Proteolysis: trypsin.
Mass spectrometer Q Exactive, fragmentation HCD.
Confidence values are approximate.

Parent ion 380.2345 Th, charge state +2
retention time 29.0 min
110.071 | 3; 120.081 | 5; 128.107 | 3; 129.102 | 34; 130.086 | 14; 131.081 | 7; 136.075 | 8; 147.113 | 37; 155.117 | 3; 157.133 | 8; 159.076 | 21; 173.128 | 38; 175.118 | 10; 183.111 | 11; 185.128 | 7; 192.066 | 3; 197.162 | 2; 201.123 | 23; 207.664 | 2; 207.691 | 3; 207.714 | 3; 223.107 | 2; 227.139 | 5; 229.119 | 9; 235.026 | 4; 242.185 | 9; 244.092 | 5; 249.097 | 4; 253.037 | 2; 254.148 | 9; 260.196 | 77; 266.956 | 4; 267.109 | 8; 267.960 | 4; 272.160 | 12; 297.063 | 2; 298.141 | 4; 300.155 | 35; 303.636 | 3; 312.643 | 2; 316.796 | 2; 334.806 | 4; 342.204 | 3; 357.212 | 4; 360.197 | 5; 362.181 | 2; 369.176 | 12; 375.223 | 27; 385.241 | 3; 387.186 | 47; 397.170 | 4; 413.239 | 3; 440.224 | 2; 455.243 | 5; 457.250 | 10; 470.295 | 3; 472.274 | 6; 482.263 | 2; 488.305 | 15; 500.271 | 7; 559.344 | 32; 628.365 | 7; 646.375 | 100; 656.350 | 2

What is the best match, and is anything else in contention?
ISALDLK
Estimated confidence: 0.95

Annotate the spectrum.
mz,ion
129.102,y1-H2O
130.086,y1-NH3
131.081,internal SA-CO
147.113,y1
157.133,internal AL-CO
159.076,internal SA
173.128,a2
183.111,b2-H2O
185.128,internal AL
201.123,b2
229.119,internal LD
242.185,y2-H2O
254.148,b3-H2O
260.196,y2
272.160,b3
300.155,internal ALD
342.204,internal LDL
357.212,y3-H2O
375.223,y3
385.241,b4
387.186,internal SALD
413.239,internal ALDL
470.295,y4-H2O
472.274,a5
482.263,b5-H2O
488.305,y4
500.271,b5
559.344,y5
628.365,y6-H2O
646.375,y6

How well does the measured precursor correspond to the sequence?
Theoretical m/z = 380.2342, thus error = +0.8 ppm.

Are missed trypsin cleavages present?
No site was missed.